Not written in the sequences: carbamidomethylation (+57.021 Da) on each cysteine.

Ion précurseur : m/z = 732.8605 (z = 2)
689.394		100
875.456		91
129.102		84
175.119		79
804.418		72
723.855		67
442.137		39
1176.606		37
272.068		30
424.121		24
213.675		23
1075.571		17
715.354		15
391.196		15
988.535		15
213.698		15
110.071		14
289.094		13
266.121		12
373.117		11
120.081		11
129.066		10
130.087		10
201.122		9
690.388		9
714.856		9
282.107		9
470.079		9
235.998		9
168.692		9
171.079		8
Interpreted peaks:
- y_1 +R, 175.119
- y_3 +TD, 391.196
- y_6 +GKI, 689.394
- y_7 +N[Deamidated], 804.418
- y_8 +A, 875.456
- y_9 +I, 988.535
- y_10 +S, 1075.571
- y_11 +T, 1176.606
- b_2 +QC, 289.094
- b_2-NH3, 272.068
- b_3-NH3, 373.117
- precursor-H2O++, 723.855
- SI internal, 201.122
Rank 1: QCTSIAN[Deamidated]GKITDR (confident, 99%)
PTMs: deamidation on N7
Elemental formula: C58H101N19O23S
Precursor error: +1.8 ppm
Matched intensity: 64%
Order not shown by the fragments: Q1-C2, G8-I10, T11-D12

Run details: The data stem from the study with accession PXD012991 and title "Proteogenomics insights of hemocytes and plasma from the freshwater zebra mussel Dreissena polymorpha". The analysed material came from Dreissena polymorpha. The peptides come from proteins digested with trypsin. Instrument = Q Exactive.